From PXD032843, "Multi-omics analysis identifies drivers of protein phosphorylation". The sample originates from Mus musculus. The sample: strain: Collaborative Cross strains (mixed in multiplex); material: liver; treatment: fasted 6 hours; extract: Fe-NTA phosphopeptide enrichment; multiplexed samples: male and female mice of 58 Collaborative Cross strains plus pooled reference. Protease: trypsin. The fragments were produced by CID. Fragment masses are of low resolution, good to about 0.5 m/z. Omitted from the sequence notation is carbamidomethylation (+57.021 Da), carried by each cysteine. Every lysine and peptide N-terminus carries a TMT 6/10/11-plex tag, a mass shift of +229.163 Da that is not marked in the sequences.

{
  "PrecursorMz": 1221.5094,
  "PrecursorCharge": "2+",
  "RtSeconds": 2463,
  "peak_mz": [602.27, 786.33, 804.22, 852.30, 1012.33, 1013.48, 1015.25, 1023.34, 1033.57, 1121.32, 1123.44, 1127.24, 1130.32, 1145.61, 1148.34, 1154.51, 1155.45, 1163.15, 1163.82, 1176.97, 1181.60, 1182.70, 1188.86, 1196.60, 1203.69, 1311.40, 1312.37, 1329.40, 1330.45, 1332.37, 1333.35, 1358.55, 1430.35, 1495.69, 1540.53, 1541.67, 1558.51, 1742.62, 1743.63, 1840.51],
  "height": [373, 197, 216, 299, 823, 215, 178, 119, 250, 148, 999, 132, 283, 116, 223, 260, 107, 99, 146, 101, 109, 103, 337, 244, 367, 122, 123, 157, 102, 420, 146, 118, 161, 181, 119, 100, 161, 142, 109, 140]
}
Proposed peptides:
1. GSLDSDNDDS[Phospho]DCPYSEK | fairly confident
Mods: phosphorylation on S10 | Elemental formula: C90[13C]8H151N22[15N]2O44PS | Mass error: +2.4 ppm | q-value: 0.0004 | Protein match: Electrogenic sodium bicarbonate cotransporter 1 (Slc4a4, O88343) | Location: 1025-1041 | Neutral mass: 2441.004 Da | Order not shown by the fragments: G1-D4, S5-D6, N7-D9, P13-K17
Identified fragments: 602.27 = b4, 786.33 = b6-H2O, 804.22 = b6, 852.30 = y5, 1012.33 = y6, 1013.48 = y6 13C, 1015.25 = b8-H2O, 1127.24 = y7, 1130.32 = b9-H2O, 1148.34 = b9, 1311.40 = y9-H3PO4, 1312.37 = y9-H3PO4 13C, 1332.37 = b11-H3PO4, 1333.35 = b11-H3PO4 13C, 1430.35 = b11, 1540.53 = y11-H3PO4, 1541.67 = y11-H3PO4 13C, 1742.62 = y13-H3PO4, 1743.63 = y13-H3PO4 13C, 1840.51 = y13